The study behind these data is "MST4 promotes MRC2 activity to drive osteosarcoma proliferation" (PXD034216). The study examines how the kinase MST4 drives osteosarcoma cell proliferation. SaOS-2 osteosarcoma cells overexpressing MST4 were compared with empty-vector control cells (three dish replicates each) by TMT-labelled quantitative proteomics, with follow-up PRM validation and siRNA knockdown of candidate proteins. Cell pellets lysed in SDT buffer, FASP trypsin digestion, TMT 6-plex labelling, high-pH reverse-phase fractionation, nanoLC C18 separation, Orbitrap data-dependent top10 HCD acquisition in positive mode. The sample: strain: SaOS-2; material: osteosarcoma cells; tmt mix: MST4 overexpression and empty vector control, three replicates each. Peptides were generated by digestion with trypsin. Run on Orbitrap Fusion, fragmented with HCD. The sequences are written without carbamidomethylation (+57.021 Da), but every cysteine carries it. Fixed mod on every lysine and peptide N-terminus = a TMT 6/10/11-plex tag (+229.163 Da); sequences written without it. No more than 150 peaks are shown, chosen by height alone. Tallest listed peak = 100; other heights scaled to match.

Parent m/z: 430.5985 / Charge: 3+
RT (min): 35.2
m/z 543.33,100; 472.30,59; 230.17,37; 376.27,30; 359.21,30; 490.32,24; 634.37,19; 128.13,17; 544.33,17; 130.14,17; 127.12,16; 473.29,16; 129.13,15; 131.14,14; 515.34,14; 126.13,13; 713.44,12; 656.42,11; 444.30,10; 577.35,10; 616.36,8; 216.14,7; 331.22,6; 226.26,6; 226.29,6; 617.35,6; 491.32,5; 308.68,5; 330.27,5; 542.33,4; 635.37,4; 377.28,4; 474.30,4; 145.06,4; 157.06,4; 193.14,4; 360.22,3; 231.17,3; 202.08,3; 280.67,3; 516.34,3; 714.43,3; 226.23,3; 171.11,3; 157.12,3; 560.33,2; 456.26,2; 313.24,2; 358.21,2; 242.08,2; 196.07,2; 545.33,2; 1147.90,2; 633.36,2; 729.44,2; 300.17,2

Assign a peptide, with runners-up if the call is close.
ELALGSNK
Confidence in the match: 99%
Alternative assignments: none

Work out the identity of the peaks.
376.27 y1, 490.32 y2, 577.35 y3, 634.37 y4, 359.21 b1, 472.30 b2, 543.33 b3, 656.42 b4, 713.44 b5, 280.67 y3-NH3^2, 616.36 y4-H2O, 617.35 y4-NH3, 308.68 y4-H2O^2, 729.44 y5-H2O, 331.22 a1, 444.30 a2, 515.34 a3, 145.06 internal GS, 171.11 internal LG, 202.08 internal SN, 230.17 intact tag, 126.13 tag reporter, 127.12 tag reporter, 128.13 tag reporter, 129.13 tag reporter, 130.14 tag reporter, 131.14 tag reporter, 231.17 intact tag 13C, 360.22 b1 13C, 377.28 y1 13C, 473.29 b2 13C, 474.30 b2 13C2, 491.32 y2 13C, 516.34 a3 13C, 544.33 b3 13C, 635.37 y4 13C

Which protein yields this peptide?
Ribonuclease inhibitor (RNH1, P13489), residues 231 to 238.